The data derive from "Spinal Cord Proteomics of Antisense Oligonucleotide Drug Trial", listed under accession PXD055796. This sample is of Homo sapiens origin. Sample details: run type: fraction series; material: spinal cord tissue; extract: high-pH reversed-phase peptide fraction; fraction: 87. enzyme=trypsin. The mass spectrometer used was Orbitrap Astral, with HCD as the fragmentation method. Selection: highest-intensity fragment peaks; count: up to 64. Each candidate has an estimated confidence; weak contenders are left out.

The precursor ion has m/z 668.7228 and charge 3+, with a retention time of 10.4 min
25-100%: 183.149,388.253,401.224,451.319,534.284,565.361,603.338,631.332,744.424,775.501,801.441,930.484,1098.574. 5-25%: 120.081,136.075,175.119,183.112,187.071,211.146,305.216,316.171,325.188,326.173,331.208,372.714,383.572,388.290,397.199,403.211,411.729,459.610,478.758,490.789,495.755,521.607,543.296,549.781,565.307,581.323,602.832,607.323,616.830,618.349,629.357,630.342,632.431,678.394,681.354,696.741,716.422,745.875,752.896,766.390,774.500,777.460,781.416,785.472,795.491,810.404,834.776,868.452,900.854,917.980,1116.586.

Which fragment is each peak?
y(1) +K[TMTpro] at 451.319, y(2) +N at 565.361, y(4) +PL at 775.501, y(4)^2 at 388.253, b(2) +[TMTpro]-ND at 534.284, b(3) +P at 631.332, b(4) +I at 744.424, b(5) +G at 801.441, b(6) +E at 930.484, b(8) +VS at 1116.586, b(8)-H2O at 1098.574, a(3) at 603.338, a(4) at 716.422, internal PI-CO at 183.149, internal GE at 187.071, internal PI at 211.146, internal PLN at 325.188, internal DPI at 326.173, cleaved tag at 305.216

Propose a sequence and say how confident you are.
1. [TMTpro]-NDPIGEVSIPLNK[TMTpro]	99%

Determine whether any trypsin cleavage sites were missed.
None present.

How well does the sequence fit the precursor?
With a calculated m/z of 668.7256, the error comes to -4.1 ppm.